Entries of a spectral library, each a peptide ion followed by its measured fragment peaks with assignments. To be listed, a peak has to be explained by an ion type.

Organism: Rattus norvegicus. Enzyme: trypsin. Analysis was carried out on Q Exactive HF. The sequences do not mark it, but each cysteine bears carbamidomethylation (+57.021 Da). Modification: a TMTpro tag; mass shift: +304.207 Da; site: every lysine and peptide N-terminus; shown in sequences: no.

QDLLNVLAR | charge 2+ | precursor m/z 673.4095
158.092 | 0.03 "y1-NH3"; 175.119 | 0.14 "y1"; 229.130 | 0.02 "y2-NH3"; 246.156 | 0.03 "y2"; 305.215 | 0.08 "intact tag"; 342.215 | 0.02 "y3-NH3"; 433.273 | 0.03 "b1"; 548.301 | 0.10 "b2"; 572.350 | 0.02 "y5"; 661.384 | 0.10 "b3"
664.898 | 0.02 "precursor-NH3^2+"; 685.435 | 0.03 "y6"; 774.467 | 0.11 "b4"; 798.520 | 0.29 "y7"; 888.511 | 0.14 "b5"; 913.547 | 0.08 "y8"; 987.580 | 0.07 "b6"; 1100.664 | 0.02 "b7"; 1345.815 | 1.00 "precursor"
Assignment confidence: 99%